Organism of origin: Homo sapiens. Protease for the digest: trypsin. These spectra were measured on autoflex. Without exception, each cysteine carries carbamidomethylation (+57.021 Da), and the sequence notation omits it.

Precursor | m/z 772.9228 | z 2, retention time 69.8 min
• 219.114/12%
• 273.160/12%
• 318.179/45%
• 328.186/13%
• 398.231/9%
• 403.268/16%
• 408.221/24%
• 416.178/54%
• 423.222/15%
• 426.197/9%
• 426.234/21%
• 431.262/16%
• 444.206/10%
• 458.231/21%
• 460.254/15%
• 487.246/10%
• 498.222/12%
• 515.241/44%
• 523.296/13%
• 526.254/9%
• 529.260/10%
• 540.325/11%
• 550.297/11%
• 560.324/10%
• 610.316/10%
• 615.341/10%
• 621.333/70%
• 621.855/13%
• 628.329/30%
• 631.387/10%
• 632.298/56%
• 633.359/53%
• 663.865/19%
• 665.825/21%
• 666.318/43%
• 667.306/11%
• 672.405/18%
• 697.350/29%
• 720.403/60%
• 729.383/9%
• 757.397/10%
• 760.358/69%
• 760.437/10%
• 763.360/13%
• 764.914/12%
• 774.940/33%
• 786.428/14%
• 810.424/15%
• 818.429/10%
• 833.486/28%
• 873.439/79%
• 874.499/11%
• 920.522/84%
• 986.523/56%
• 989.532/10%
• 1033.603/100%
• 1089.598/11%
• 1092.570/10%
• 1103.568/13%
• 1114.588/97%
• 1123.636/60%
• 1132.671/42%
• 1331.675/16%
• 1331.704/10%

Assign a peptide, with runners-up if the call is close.
FAVIGALLQSSGPER, probability 0.99

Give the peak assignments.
{"b2": 219.114, "b3": 318.179, "a4": 403.268, "b4": 431.262, "y4": 458.231, "y6": 632.298, "y13++": 663.865, "b7": 672.405, "y7": 760.358, "y8": 873.439, "y9": 986.523, "y11": 1114.588}

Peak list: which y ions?
y4, y6, y7, y8, y9, y11 and y13.